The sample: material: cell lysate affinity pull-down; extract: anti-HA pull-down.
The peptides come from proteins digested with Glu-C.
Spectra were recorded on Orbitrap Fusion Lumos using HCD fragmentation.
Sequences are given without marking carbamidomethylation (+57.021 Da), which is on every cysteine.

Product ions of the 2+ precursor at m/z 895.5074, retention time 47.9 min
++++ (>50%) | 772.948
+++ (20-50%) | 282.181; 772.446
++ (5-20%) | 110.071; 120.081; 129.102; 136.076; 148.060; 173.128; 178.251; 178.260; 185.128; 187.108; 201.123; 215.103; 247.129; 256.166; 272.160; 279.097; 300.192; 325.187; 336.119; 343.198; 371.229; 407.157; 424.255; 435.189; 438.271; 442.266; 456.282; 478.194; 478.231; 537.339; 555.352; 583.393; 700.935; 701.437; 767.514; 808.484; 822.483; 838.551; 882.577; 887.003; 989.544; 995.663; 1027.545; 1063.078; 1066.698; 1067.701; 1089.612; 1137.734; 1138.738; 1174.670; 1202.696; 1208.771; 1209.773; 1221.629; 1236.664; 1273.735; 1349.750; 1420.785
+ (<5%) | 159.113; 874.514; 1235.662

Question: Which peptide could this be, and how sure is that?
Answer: VSLAALKKALAAAGYDVE (confident, 99%)

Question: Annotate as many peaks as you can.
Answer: 136.08 (Y immonium), 148.06 (y1), 159.11 (a2), 187.11 (b2), 247.13 (y2), 256.17 (int(LAA)), 272.16 (int(SLA)), 282.18 (b3-H2O), 300.19 (b3), 336.12 (int(GYD)), 343.20 (int(SLAA)), 371.23 (b4), 407.16 (int(AGYD)), 424.26 (b5-H2O), 435.19 (int(GYDV)), 442.27 (b5), 537.34 (b6-H2O), 555.35 (b6), 772.45 (b16^2+), 882.58 (b9), 995.66 (b10), 1066.70 (b11), 1067.70 (b11 isotope), 1137.73 (b12), 1138.74 (b12 isotope), 1208.77 (b13), 1209.77 (b13 isotope), 1235.66 (y12)

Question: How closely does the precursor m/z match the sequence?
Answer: Expected m/z 895.5066; deviation +0.9 ppm.

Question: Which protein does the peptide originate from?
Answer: Histone H1.4 (H1-4, P10412), residues 57 to 74; it is shared, with other genes numbering 3.

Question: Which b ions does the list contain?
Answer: b2, b3, b4, b5, b6, b9, b10, b11, b12, b13 and b16.

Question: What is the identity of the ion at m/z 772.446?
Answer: m/z 772.446 is identified as b16^2+, representing the first 16 residues (VSLAALKKALAAAGYD), charge 2+.